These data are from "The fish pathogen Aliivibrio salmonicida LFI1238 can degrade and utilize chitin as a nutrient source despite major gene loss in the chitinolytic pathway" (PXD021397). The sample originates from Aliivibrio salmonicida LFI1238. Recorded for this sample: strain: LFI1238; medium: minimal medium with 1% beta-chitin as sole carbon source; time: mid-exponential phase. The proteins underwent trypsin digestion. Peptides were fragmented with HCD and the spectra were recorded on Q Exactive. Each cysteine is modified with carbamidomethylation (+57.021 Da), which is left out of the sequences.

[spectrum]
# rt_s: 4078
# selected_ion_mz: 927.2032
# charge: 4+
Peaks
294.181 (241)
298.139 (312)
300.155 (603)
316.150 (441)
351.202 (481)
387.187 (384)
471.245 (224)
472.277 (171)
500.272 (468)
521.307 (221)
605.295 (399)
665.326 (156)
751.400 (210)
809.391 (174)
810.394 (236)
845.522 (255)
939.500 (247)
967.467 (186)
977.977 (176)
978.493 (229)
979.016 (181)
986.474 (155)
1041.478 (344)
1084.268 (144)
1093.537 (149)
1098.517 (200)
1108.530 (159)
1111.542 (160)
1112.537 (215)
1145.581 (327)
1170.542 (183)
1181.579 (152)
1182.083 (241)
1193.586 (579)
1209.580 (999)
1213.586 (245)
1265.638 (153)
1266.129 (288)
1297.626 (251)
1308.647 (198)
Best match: GELFGPN(deam)GPQLPAPNM(ox)LMMDRIPLMSETEGLFGK at M+1 (prob. 0.85)
Elemental formula: C163H258N40O50S4; Bond coverage: 10 of 33; Protein match: 3-hydroxydecanoyl-[acyl-carrier-protein] dehydratase (fabA, B6ELS3); Measured neutral mass: 3704.784 Da (M+1 peak)
Peaks accounted for:
y3	351.202
y5	521.307
y7	751.400
y9	967.467
y10	1098.517
y12	1308.647
y17 2+	977.977
y21 2+	1213.586
y21 3+	809.391
y23 2+	1297.626
b3	300.155
b11	1111.542
y11-H2O	1193.586
y21-CH4SO 2+	1181.579
b11-H2O	1093.537
b11 isotope	1112.537
y21-CH4SO 2+ isotope	1182.083